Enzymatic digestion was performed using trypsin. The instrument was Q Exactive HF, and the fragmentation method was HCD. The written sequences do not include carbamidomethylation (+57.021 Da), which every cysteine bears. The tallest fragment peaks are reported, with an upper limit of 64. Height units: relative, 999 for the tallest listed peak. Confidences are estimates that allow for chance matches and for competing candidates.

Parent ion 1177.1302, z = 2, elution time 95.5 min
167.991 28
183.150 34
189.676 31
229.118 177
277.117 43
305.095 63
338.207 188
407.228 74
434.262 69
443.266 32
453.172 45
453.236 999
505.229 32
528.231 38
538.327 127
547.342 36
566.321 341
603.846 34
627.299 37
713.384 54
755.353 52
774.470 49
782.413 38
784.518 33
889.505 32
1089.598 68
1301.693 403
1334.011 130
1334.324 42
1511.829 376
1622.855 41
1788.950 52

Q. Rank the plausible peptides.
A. {"(-17.03)-QLLDLFEPIPDSLDVQISVTK": 0.99}

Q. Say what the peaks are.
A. y4 at 434.262, y5 at 547.342, y7 at 774.470, y8 at 889.505, y10 at 1089.598, y12 at 1301.693, y14 at 1511.829, b3 at 338.207, b4 at 453.236, b5 at 566.321, b6 at 713.384, y15-H2O at 1622.855, internal-LD at 229.118, internal-FE at 277.117, internal-DLFE at 505.229, internal-PDSLD at 528.231, internal-PDSLDV at 627.299

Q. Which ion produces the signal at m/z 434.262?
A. Assignment for m/z 434.262: y4, i.e. the last 4 residues (SVTK), charge 1+.

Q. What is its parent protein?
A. PCI domain-containing protein (SMACR_02340, A0A8S8ZYV4), residues 92 to 112.